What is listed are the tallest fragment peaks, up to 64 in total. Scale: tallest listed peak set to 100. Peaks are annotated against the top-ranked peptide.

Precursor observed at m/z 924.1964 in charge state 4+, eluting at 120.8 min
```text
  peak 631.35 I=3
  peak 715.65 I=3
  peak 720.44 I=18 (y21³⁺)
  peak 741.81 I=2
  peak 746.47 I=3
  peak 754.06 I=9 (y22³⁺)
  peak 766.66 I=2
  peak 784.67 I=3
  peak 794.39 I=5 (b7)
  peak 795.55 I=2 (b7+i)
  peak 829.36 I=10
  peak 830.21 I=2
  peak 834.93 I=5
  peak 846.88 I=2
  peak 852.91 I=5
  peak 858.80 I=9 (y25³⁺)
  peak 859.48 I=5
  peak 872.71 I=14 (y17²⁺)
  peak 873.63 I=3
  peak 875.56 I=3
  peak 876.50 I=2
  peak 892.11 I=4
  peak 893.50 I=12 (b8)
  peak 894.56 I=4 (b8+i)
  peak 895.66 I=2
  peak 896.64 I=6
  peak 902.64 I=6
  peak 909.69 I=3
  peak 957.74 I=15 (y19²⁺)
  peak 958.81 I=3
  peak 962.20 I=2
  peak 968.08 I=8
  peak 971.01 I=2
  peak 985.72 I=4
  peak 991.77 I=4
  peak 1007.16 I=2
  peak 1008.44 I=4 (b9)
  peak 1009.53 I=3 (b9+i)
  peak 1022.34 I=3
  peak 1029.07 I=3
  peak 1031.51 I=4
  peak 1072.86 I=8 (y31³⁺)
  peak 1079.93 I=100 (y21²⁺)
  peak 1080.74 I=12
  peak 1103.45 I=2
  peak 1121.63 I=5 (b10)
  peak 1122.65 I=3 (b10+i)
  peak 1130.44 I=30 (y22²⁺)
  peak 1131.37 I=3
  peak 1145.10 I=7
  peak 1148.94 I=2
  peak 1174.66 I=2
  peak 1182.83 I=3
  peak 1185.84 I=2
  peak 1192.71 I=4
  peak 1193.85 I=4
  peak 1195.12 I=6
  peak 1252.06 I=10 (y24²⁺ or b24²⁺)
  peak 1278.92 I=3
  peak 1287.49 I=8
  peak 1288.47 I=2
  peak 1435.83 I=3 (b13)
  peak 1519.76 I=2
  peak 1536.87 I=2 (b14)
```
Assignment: FDSEDEAVDIANETPFGLSGAVHTSNLERGVAFAK
Est. probability: 0.90
Other possibilities: none found
PTMs: none; Calculated mass: 3692.7594 Da; Precursor mass error: -0.8 ppm; Matched intensity: 60%; Bond coverage: 9 of 34; Protein: Benzaldehyde dehydrogenase YfmT (yfmT, O06478); Protein positions: 392-426; Taxon: Bacillus subtilis; Measured neutral mass: 3692.756 Da

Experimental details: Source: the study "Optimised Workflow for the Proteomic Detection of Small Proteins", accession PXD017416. Sample species: Bacillus subtilis subsp. subtilis str. 168. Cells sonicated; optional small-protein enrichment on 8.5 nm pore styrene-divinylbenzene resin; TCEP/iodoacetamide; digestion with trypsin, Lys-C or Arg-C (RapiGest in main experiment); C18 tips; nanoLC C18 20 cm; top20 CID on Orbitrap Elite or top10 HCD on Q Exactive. The sample: strain: 168 trp+; material: cells; extract: Lys-C digest; method: LTQ Orbitrap Elite, CID. Cleavage enzyme: trypsin. Dissociation method: CID. Expect fragment mass errors of up to 0.5 m/z.